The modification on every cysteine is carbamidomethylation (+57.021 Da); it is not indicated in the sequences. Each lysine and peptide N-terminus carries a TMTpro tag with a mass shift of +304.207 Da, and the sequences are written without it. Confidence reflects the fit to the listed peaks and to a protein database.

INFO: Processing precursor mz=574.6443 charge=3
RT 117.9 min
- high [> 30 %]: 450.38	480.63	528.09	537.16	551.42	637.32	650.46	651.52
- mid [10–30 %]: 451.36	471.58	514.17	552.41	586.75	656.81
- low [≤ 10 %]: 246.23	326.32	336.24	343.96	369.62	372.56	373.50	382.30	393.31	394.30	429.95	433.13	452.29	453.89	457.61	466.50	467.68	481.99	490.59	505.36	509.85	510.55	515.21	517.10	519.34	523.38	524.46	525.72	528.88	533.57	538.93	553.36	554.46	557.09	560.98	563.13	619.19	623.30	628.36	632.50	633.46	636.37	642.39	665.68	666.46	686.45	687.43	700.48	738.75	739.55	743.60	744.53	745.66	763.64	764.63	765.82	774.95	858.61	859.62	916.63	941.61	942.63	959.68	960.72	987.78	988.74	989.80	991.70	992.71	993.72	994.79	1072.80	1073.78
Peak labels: 246.23 y2, 393.31 y3, 394.30 y3 isotope, 450.38 y4, 451.36 y4 isotope, 471.58 b6-18^2+, 480.63 b6^2+, 523.38 b2, 524.46 b2 isotope, 528.09 b7-18^2+, 537.16 b7^2+, 551.42 y5, 586.75 b8^2+, 632.50 y6-18, 637.32 b9^2+, 650.46 y6, 656.81 b10-18^2+ or b10-17^2+, 686.45 b3, 687.43 b3 isotope, 763.64 y7, 858.61 b5, 859.62 b5 isotope, 941.61 b6-18, 959.68 b6, 1072.80 b7, 1073.78 b7 isotope
Peptide: AFYGDTLVTGFAR, 99%
Molecular formula: C74[13C]7H121N17[15N]2O22; Calculated monoisotopic mass: 1720.9109 Da; Error: +0.1 ppm; Source protein: Methylcrotonoyl-CoA carboxylase beta chain, mitochondrial (MCCC2, Q9HCC0); Protein positions: 349-361; Neutral mass: 1720.911 Da; Order taken from the database: A1-F2, G4-D5, A12-R13

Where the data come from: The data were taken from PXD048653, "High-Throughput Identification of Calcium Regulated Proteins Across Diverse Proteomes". This one is from Homo sapiens. Experimental condition: strain: HEK293T; material: cell lysate, soluble fraction after heating; treatment: thermal gradient 42-62 °C (PISA). Peptides were produced with trypsin as the protease. Instrument: Orbitrap Eclipse (fragmentation by CID). Fragment masses are of low resolution, good to about 0.5 m/z.